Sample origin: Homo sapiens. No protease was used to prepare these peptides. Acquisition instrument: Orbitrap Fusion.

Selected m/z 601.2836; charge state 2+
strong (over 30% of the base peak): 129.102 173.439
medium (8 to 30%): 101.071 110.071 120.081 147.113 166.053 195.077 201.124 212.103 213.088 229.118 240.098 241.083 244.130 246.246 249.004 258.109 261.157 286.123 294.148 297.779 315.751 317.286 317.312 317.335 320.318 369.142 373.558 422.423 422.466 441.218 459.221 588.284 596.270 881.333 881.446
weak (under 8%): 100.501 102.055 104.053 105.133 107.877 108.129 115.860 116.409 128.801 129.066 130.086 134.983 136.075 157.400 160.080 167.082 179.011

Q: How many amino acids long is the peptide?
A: Peptide length = 9 residues.

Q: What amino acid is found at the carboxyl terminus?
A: That is methionine (M).

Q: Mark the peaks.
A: 166.053 (y_1+), 294.148 (y_2+), 441.218 (y_3+), 588.284 (y_4+), 258.109 (b_2+), 240.098 (b_2-H2O+), 241.083 (b_2-NH3+), 369.142 (b_3-NH3+), 596.270 (b_5-H2O+), 101.071 (a_1+), 102.055 (Imm-E), 104.053 (Imm-M), 120.081 (Imm-F)

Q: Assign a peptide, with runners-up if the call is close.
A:
1. QEQEVFFKM(ox)	high